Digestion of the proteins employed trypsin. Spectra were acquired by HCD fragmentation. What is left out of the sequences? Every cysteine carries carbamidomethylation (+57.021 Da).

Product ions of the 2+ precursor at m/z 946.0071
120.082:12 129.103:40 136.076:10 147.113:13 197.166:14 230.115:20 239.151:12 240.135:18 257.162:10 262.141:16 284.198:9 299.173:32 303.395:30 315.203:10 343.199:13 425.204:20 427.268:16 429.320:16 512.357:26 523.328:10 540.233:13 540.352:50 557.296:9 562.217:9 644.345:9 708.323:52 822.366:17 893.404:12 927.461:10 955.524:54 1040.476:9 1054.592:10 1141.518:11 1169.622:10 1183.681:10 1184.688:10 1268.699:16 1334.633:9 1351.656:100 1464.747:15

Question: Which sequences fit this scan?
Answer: KQGLLPLTFANPADYDK
Confidence in the match: firm, 99%
Close rivals: none close

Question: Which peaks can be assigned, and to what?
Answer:
1351.656,y12
708.323,y6
540.352,b5
129.103,y1-H2O
299.173,QGL internal
512.357,a5
425.204,y3
240.135,b2-NH3
822.366,y7
262.141,y2
427.268,b4
1464.747,y13
540.233,y4
147.113,y1
120.082,imm(F)
893.404,y8
239.151,b2-H2O
1141.518,y10
257.162,b2
1184.688,b11+i
136.076,imm(Y)
523.328,b5-NH3
1183.681,b11
644.345,PLTFAN internal
562.217,PADYD internal
1040.476,y9
284.198,GLL internal
1334.633,y12-NH3

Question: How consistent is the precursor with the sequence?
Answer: Against the calculated m/z of 946.0016, the error is +5.8 ppm.

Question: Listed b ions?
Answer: b2, b4, b5 and b11.

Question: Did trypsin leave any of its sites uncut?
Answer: missed=1; after K1.

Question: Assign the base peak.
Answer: mz=1351.656; ion=y12; description=the last 12 residues (PLTFANPADYDK), charge 1+